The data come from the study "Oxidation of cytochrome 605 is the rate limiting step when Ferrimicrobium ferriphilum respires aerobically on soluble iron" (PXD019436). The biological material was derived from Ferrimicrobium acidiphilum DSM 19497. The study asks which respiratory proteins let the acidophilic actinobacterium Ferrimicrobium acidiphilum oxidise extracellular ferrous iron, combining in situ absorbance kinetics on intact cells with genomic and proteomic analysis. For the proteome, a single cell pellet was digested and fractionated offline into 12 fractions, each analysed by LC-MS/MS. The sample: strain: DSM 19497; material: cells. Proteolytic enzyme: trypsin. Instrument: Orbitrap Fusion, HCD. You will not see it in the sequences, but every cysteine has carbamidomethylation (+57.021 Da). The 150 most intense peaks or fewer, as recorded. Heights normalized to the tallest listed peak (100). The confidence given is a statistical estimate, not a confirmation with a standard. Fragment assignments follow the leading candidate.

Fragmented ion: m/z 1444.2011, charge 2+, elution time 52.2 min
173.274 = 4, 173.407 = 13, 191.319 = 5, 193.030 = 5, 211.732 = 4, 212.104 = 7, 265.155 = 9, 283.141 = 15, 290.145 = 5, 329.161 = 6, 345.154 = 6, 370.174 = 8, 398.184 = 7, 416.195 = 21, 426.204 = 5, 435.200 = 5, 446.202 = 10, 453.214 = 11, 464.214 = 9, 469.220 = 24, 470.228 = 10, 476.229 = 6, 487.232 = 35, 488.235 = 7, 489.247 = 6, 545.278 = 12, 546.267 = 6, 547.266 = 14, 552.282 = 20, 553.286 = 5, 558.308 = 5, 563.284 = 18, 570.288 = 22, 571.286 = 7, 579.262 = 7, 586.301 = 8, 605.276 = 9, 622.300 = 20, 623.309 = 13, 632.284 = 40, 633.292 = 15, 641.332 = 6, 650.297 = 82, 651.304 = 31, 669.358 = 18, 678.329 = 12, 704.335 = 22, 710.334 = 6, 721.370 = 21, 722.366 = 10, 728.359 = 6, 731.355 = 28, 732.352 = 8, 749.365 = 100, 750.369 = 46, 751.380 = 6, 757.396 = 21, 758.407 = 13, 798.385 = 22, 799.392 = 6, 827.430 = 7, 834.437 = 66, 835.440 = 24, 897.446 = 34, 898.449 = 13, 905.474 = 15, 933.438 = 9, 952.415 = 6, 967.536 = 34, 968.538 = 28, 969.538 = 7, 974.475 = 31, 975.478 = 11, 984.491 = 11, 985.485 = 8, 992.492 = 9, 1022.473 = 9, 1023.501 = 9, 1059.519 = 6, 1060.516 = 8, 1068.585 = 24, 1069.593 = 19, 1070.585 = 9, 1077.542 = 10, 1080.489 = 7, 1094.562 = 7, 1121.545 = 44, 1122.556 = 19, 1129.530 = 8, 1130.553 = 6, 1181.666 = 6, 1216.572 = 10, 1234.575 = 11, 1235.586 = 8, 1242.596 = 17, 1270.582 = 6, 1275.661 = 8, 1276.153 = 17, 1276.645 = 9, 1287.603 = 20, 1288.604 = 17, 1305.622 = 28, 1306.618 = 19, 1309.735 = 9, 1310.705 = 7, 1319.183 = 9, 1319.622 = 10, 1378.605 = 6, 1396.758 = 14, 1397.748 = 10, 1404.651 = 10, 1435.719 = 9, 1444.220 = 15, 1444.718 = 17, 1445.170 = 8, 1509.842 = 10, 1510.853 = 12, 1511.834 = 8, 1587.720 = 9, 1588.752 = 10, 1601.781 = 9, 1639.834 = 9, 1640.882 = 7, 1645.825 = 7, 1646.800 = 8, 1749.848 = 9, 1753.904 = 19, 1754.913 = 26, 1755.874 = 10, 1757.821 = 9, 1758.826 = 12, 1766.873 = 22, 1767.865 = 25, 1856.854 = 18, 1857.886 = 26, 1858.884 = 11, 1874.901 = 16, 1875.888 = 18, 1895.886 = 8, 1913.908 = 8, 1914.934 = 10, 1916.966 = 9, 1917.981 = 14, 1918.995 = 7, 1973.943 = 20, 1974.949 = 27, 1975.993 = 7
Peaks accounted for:
265.155: y(2)
834.437: y(8)
905.474: y(9)
992.492: y(10)
1242.596: y(12)
1766.873: y(17)
1913.908: y(18)
345.154: b(3)
416.195: b(4)
487.232: b(5)
650.297: b(6)
749.365: b(7)
974.475: b(10)
1121.545: b(11)
1645.825: b(16)
1895.886: b(18)
1749.848: y(17)-NH3
398.184: b(4)-H2O
469.220: b(5)-H2O
632.284: b(6)-H2O
731.355: b(7)-H2O
622.300: a(6)
721.370: a(7)
283.141: internal APN
329.161: internal AWA
370.174: internal SAPN
570.288: internal PNASTV
470.228: b(5)-H2O M+1
488.235: b(5) M+1
571.286: internal PNASTV M+1
623.309: a(6) M+1
633.292: b(6)-H2O M+1
651.304: b(6) M+1
732.352: b(7)-H2O M+1
750.369: b(7) M+1
835.440: y(8) M+1
975.478: b(10) M+1
1122.556: b(11) M+1
1767.865: y(17) M+1
Interpretation: SAWAAYVPGAFPDNVVSYSAPNASTVVF
Reliability: fairly high, 90%
PTMs: none
Theoretical neutral mass: 2886.3865 Da
Precursor mass error: +0.4 ppm
Share of listed intensity explained: 42%
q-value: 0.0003
From protein: Periplasmic oligopeptide-binding protein (oppA, A0A0D8FXN5)
Location: 159-186
Organism: Ferrimicrobium acidiphilum
Termini: one end was not made by the enzyme
Stretches of unproven order: S1-W3, P8-A10, P12-V16, S17-Y18, P21-V26, V27-F28